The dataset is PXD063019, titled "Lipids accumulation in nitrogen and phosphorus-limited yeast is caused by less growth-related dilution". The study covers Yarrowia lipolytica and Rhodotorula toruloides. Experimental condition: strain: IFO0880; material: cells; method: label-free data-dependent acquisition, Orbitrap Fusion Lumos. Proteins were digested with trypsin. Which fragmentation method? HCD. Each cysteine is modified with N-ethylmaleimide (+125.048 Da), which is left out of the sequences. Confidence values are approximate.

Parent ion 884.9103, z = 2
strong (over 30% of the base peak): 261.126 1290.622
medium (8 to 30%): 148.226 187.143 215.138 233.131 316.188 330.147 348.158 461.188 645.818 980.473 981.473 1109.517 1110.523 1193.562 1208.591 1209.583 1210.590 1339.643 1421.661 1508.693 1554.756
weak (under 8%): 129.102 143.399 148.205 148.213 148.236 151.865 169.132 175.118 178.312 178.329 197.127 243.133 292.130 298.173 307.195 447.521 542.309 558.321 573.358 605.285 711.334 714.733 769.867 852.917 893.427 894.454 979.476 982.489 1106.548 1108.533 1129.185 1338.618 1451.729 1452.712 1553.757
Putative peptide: M[+15.9949]LSMPSSEDAMAIELK
How sure: probable, 90%
Modifications: oxidation on M1; Elemental formula: C73H125N17O27S3; Theoretical neutral mass: 1767.8093 Da; Matched intensity: 48%; Bond coverage: 5 of 15; Neutral mass: 1767.806 Da; Order not fixed by the main ion series: M1-L2, S6-M11, A12-K16
Peak identities: y_1-H2O at 129.102; b_2-CH4SO at 197.127; int. IE-CO at 215.138; a_2 at 233.131; int. IE at 243.133; b_2 at 261.126; b_3-H2O at 330.147; b_3 at 348.158; b_4-H2O at 461.188; y_5 at 573.358; y_12(2+) at 645.818; y_13(2+) at 711.334; y_11 at 1193.562; y_12 at 1290.622; y_13 at 1421.661; y_14 at 1508.693